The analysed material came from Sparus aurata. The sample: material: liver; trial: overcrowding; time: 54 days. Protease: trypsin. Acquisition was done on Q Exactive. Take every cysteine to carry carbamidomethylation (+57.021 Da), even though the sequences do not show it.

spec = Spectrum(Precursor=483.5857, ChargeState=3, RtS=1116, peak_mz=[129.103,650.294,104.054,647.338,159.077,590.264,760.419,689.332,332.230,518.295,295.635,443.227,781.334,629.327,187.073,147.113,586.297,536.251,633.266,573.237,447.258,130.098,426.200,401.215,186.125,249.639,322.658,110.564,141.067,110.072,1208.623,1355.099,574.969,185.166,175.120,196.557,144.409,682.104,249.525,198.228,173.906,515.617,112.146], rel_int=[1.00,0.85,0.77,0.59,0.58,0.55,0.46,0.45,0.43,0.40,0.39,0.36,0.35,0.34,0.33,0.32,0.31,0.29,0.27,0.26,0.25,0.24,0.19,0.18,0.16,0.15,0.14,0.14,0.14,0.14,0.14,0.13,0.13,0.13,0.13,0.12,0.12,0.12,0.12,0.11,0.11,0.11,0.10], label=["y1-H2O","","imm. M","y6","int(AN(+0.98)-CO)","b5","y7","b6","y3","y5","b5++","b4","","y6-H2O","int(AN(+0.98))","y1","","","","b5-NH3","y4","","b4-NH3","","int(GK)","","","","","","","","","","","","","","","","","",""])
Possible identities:
  KAENM(+15.99)VIEAN(+0.98)GKK (99%)
Mods: oxidation on M5 and deamidation on N10 | Calculated mass: 1447.7341 Da | Share of listed intensity explained: 62% | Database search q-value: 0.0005 | Source protein: Hydroxy-delta-5-steroid dehydrogenase, 3 beta- and steroid delta-isomerase (HSD3B7, A0A671Y9V7) | Location: 163-175 | Observed mass: 1447.735 Da